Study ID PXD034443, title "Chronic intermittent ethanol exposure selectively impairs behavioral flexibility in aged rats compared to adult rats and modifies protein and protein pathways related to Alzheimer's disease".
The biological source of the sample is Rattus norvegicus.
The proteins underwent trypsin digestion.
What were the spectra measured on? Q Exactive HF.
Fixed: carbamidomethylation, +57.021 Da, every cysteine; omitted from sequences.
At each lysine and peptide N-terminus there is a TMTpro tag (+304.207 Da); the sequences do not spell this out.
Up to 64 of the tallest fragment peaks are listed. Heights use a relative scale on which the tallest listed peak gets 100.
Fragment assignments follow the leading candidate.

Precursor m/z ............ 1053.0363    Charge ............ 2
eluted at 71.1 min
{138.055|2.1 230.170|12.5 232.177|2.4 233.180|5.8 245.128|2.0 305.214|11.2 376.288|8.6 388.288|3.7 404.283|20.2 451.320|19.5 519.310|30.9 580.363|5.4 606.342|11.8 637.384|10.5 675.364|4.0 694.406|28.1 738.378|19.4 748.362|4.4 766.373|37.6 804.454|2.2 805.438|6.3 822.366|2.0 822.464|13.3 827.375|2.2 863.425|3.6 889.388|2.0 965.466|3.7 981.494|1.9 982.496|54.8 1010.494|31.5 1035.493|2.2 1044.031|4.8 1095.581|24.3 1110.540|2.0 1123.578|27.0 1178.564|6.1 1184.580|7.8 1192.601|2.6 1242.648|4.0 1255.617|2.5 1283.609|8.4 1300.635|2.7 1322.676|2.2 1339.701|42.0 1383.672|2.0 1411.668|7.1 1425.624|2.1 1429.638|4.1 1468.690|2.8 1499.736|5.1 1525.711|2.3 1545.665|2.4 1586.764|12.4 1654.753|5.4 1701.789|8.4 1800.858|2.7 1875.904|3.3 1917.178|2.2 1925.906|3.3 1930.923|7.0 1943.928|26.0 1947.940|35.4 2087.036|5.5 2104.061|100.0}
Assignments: {"y6": 982.50, "y9": 1339.70, "b4": 766.37, "b6": 1010.49, "b2": 519.31, "y4": 694.41, "b7": 1123.58, "y7": 1095.58, "b1": 404.28, "y1": 451.32, "a4": 738.38, "y5": 822.46, "y11": 1586.76, "b3": 606.34, "tag ion": 305.21, "y3": 637.38, "a1": 376.29, "b8": 1283.61, "y12": 1701.79, "b9": 1411.67, "y5-NH3": 805.44, "y2": 580.36, "b12": 1654.75, "y10": 1499.74, "p-H2O^2": 1044.03, "b4-H2O": 748.36, "y8": 1242.65, "y6-NH3": 965.47, "b5": 863.43, "b10": 1468.69, "a8": 1255.62, "b11": 1525.71, "y5-H2O": 804.45, "y9-NH3": 1322.68, "a9": 1383.67, "internal PF": 245.13}
Top candidate: VDSCPFICQGGEK
Chance of being right: 99%
Not ruled out: none in contention
Modified residues: only the fixed ones | Mass error: +0.1 ppm | Explained intensity: 65% | Bonds covered: 12 of 12 | Protein match: Microtubule-associated protein (Map4, A0A8I5ZRQ1) | Location: 448-460 | Species: Rattus norvegicus | Neutral mass: 2104.058 Da